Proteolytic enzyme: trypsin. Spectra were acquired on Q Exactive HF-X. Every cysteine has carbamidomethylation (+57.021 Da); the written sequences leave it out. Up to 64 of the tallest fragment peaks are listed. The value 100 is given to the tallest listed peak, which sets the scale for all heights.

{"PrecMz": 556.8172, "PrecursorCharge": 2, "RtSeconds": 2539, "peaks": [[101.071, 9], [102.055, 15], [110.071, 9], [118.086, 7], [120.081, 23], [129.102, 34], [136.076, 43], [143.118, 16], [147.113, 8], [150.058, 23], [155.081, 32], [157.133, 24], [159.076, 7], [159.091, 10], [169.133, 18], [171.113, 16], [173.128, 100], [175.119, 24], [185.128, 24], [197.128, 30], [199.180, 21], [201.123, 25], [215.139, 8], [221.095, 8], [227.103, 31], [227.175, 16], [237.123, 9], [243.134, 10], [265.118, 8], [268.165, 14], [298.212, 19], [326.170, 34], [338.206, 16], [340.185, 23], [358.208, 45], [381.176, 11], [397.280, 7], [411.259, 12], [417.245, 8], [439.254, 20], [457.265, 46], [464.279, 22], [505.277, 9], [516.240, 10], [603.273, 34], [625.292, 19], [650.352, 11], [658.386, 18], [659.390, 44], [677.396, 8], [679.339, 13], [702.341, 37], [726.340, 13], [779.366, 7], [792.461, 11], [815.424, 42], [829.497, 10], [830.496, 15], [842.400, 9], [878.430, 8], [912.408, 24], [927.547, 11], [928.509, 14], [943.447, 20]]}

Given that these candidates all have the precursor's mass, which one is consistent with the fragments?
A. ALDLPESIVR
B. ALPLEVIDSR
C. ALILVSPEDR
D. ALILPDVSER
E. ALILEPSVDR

Best fit: C
Counting the matched b and y ions gives 3 for A, 3 for B, 8 for C, 6 for D and 6 for E.

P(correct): 0.99
What each peak is: 102.055 is imm. E, 157.133 is a2, 175.119 is y1, 185.128 is b2, 298.212 is b3, 516.240 is y4, 603.273 is y5, 702.341 is y6, 815.424 is y7, 928.509 is y8